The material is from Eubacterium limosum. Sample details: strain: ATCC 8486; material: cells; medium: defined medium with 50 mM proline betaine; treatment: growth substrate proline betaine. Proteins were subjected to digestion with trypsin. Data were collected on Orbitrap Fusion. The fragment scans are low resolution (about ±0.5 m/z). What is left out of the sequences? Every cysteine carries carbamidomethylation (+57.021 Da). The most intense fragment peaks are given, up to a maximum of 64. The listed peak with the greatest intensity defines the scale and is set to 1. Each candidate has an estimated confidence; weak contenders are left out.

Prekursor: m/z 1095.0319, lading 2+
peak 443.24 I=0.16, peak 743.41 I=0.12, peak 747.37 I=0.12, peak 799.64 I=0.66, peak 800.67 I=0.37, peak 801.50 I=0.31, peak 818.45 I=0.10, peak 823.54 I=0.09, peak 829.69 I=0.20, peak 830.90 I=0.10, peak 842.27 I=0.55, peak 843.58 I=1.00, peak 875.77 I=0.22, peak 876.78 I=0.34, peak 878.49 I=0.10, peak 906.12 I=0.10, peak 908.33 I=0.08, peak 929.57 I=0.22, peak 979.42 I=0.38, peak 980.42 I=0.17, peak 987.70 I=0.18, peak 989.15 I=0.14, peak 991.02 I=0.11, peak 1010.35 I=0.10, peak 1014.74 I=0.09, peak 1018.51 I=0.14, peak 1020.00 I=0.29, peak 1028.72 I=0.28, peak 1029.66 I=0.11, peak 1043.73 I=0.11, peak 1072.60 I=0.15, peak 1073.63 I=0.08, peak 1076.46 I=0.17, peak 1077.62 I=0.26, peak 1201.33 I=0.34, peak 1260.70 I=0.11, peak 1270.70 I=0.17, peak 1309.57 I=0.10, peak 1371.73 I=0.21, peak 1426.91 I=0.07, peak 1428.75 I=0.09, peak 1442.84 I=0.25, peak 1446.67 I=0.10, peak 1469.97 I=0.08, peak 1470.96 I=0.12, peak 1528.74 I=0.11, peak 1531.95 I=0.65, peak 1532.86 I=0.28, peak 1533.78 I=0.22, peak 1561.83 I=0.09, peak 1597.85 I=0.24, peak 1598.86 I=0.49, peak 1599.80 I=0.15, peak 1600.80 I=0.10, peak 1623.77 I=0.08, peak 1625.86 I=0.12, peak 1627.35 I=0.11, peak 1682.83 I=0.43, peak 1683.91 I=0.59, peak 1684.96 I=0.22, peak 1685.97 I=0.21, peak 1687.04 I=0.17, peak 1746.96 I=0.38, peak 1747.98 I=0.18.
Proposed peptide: AVMCATLATNQVDADGKPIVD
Probability correct: 0.99
Other candidates: nothing close
Molecular formula: C91H153N25O33S2
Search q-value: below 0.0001
Neutral mass: 2188.049 Da
Ions assigned:
ion	m/z
y4	443.24
y7	743.41
b7	747.37
b8	818.45
y9	929.57
b19(2+)	979.42
y19(2+)	1010.35
y10	1028.72
y10 13C	1029.66
b12	1260.70
y12	1270.70
y13	1371.73
b14-H2O	1428.75
y14	1442.84
b14	1446.67
b15	1561.83
b17	1746.96
b17 13C	1747.98